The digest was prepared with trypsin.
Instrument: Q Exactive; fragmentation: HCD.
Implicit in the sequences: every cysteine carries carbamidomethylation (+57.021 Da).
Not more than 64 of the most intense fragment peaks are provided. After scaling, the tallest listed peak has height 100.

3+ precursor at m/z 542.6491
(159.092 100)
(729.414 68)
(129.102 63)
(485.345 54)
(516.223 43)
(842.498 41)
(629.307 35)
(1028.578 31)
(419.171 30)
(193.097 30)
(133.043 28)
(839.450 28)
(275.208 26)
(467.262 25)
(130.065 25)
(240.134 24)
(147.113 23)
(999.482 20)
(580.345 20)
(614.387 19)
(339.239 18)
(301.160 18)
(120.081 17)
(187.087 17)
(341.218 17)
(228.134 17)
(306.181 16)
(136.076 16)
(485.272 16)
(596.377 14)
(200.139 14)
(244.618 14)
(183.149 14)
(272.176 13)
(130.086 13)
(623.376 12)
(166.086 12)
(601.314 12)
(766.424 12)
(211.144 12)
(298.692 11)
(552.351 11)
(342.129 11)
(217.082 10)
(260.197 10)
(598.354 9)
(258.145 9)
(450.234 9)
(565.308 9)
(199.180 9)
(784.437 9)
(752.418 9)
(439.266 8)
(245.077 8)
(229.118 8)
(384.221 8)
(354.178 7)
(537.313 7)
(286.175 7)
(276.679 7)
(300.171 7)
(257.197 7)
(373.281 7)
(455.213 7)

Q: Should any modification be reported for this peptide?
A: Modifications to report: none.

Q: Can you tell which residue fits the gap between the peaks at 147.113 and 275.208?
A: The difference is 128.095, which corresponds to lysine (K), residue mass 128.095.

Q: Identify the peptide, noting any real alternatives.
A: EKNLIWLDEPIKK
Match confidence: 99%

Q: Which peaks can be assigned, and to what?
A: 147.113: y1 +K | 275.208: y2 +K | 485.345: y4 +PI | 614.387: y5 +E | 729.414: y6 +D | 842.498: y7 +L | 1028.578: y8 +W | 258.145: b2 +EK | 485.272: b4 +NL | 598.354: b5 +I | 784.437: b6 +W | 129.102: y1-H2O | 130.086: y1-NH3 | 257.197: y2-H2O | 596.377: y5-H2O | 298.692: y5-H2O++ | 240.134: b2-H2O | 354.178: b3-H2O | 467.262: b4-H2O | 580.345: b5-H2O | 766.424: b6-H2O | 183.149: PI-CO internal | 200.139: NL-CO internal | 211.144: PI internal | 217.082: DE-CO internal | 228.134: NL internal | 229.118: LD internal | 245.077: DE internal | 272.176: IW-CO internal | 300.171: IW internal | 339.239: PIK internal | 341.218: NLI internal | 342.129: DEP internal | 455.213: LDEP internal | 159.092: imm(W)

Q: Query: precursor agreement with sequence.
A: The deviation from the calculated m/z of 542.6469 is +4.1 ppm.